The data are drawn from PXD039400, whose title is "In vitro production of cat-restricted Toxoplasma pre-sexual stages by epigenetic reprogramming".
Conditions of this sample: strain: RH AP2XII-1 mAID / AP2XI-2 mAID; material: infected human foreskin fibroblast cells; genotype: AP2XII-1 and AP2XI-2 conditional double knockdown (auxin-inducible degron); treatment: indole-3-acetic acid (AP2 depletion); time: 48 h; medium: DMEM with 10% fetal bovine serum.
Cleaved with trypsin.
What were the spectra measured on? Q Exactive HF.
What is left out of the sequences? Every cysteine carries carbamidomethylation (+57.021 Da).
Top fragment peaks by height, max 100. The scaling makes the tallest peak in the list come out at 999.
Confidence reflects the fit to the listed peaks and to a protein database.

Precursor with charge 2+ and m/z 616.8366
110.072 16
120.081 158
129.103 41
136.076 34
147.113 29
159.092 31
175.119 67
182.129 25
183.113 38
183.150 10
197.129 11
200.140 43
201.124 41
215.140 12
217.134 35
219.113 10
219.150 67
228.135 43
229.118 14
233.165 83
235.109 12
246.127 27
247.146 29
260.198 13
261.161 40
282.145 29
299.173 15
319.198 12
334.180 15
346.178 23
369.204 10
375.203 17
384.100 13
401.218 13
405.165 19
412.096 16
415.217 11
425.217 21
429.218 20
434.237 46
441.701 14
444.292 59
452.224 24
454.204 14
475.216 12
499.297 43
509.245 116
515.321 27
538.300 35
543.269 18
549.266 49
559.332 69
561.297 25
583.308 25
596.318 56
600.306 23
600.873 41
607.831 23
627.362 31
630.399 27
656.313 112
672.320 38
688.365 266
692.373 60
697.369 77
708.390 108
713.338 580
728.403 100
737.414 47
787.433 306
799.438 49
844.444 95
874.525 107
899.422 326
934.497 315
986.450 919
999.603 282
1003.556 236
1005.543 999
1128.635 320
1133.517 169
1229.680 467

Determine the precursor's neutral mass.
A neutral mass of 1231.659 Da follows from (m/z − 1.00728) × 2.

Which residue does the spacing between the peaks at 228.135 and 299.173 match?
gap=71.038; residue=alanine (A); residue mass=71.037

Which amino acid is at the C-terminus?
R, that is, arginine.

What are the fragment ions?
* 175.12 = y1 +R
* 444.29 = y4 +VLG
* 688.37 = y6 +ED
* 787.43 = y7 +V
* 934.50 = y8 +F
* 1005.54 = y9 +A
* 228.14 = b2 +QV
* 299.17 = b3 +A
* 282.15 = b3-17
* 429.22 = b4-17
* 200.14 = a2
* 607.83 = prec-18(2+)
* 120.08 = imm F

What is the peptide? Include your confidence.
QVAFVEDVLGR (confidence 99%)
Probably co-isolated: VFSWGFGGYGR/2 at m/z 616.80, with b2 247.15, y4 452.22, y5 509.25, y6 656.31, y7 713.34, y8 899.42, y9 986.45, y10 1133.52